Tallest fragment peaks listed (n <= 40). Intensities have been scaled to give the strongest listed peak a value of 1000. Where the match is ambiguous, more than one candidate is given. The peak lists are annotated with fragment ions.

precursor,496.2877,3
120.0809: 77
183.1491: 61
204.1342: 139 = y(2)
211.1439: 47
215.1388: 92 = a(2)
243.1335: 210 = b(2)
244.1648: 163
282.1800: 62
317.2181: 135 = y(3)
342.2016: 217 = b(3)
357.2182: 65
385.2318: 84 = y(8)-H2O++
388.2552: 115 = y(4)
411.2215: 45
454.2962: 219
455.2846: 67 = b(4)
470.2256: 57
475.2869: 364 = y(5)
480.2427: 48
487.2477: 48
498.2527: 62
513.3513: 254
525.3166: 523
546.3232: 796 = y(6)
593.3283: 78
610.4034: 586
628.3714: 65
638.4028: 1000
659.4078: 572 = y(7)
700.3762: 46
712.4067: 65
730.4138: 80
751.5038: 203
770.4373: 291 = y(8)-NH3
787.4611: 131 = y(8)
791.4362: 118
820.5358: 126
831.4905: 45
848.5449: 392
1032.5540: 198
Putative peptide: LEVLSSAQLASALGK (0.99)
Molecular formula: C65H115N17O22
Share of listed intensity explained: 40%
Cleavages seen: 10 of 14
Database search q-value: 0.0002
From protein: Alpha-glucan water dikinase-like N-terminal Ig-like domain-containing protein (PPAR00522_LOCUS14156, A0A7S0V7M8)
Residues: 119-133
Precursor neutral mass: 1485.841 Da

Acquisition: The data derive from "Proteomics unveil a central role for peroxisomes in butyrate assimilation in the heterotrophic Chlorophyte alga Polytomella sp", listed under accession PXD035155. Organism(s): Polytomella sp. SAG 198.80. Digestion enzyme: trypsin. Data were collected on Q Exactive HF.